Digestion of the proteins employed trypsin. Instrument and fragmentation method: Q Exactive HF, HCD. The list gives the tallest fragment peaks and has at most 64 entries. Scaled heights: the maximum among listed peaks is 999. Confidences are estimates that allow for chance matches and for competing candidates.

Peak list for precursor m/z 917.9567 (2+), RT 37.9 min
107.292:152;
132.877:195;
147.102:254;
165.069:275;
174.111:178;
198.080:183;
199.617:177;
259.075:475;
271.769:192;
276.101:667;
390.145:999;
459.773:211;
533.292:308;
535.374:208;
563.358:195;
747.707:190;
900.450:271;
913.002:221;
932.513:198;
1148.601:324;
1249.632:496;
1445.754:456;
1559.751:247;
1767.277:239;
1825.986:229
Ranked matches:
  M(ox)QNPVTGSGGMLIGTVEK: probable
PTMs: oxidation on M1
Elemental formula: C76H131N21O27S2
Monoisotopic mass: 1833.8965 Da
Mass error: +1.3 ppm
Residues the ladder does not order: M1-Q2, P4-V5, G7-I13, G14-V16, E17-K18
Interpreted peaks: b2-NH3 = 259.08 | b2 = 276.10 | b3 = 390.15 | y5 = 533.29 | y12 = 1148.60 | y13 = 1249.63 | y15 = 1445.75 | b16 = 1559.75